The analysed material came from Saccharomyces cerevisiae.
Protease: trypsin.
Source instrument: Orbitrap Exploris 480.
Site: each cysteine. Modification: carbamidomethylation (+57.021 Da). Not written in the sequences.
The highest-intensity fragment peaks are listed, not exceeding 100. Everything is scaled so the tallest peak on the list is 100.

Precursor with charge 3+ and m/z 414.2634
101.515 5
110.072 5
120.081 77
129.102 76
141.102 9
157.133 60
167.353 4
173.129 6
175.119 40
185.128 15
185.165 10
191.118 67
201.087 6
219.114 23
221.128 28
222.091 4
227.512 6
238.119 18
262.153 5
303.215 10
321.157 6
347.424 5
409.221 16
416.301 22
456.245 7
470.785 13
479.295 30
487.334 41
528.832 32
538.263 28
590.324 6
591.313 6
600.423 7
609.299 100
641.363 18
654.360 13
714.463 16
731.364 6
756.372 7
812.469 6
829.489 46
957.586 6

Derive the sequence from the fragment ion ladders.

Precursor at m/z 414.2634 and 3+, hence neutral mass 1239.768 Da.

y ladder from the C-terminus, baseline water + proton = 19.018:
y1 175.119: +156.101 = R
y2 303.215: +128.096 = K
y3 416.301: +113.086 = L/I
y4 487.334: +71.033 = A
y5 600.423: +113.089 = L/I
y6 714.463: +114.040 = N
y7 829.489: +115.026 = D
y8 957.586: +128.097 = K
Delta mass, final y ion to intact peptide (MH+): 283.19 = a gap that this step does not resolve

Reading from the N-terminal end, the b series starts at a proton (1.007):
b2 185.128: +184.121 = a gap consistent with A + L/I
b? 641.363: +456.235 = a gap that this step does not resolve

Across the two ladders, b 185.128 to the complement of y 957.586: 99.07 = V

Partial sequence: (184.121 Da)VKDNLALKR. Mass does not tell L from I, so L stands for either.

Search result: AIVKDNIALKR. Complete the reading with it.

184.121 Da is AI, whose residues add up to 184.121.
The peptide's calculated mass is 1239.766 Da.

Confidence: almost certain
Identified fragments: 157.13 -> a2+; 175.12 -> y1+; 185.13 -> b2+; 303.22 -> y2+; 416.30 -> y3+; 470.79 -> y8-NH3++; 479.30 -> y8++; 487.33 -> y4+; 528.83 -> y9++; 600.42 -> y5+; 641.36 -> b6+; 714.46 -> y6+; 812.47 -> y7-NH3+; 829.49 -> y7+; 957.59 -> y8+
Probably co-isolated: AFAEAYR, 2+, precursor 414.21. Ions: 219.11 -> b2+; 409.22 -> y3+; 538.26 -> y4+; 609.30 -> y5+; 756.37 -> y6+